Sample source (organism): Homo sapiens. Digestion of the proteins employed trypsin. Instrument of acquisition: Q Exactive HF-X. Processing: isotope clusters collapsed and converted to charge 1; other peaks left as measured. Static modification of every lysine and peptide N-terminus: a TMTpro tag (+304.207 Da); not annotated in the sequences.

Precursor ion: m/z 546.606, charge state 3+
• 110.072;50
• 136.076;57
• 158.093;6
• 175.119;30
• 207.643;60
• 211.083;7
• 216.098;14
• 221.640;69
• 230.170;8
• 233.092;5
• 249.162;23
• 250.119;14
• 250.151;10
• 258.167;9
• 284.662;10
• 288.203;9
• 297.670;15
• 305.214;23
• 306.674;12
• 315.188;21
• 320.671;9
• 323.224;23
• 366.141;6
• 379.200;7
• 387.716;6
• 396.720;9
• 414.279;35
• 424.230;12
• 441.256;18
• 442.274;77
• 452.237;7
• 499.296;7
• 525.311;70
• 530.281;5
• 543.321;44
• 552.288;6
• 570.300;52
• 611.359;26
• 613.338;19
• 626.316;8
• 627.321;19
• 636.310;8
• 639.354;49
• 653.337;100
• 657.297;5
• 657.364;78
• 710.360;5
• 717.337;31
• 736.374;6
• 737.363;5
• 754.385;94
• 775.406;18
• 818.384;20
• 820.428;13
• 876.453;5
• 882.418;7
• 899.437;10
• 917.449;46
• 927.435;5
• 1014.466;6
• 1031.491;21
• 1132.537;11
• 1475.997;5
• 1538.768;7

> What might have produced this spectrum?
1. HTNYTM[+15.9949]EH[+15.9949]IR (90%)

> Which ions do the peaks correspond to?
- 653.337: y(5)-CH4SO
- 754.385: y(6)-CH4SO
- 657.364: b(3)
- 442.274: b(1)
- 525.311: b(2)-H2O
- 221.640: b(1)^2
- 136.076: immonium Y
- 570.300: y(4)
- 110.072: immonium H
- 639.354: b(3)-H2O
- 917.449: y(7)-CH4SO
- 543.321: b(2)
- 414.279: a(1)
- 717.337: y(5)
- 175.119: y(1)
- 305.214: tag ion
- 1031.491: y(8)-CH4SO
- 818.384: y(6)
- 441.256: y(3)
- 216.098: TN internal
- 820.428: b(4)
- 424.230: y(3)-NH3
- 1132.537: y(9)-CH4SO
- 320.671: b(3)-NH3^2
- 288.203: y(2)
- 452.237: b(5)-H2O^2
- 552.288: y(4)-H2O
- 158.093: y(1)-NH3

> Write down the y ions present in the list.
y1, y2, y3, y4, y5 and y6.

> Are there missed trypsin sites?
Missed cleavages: none.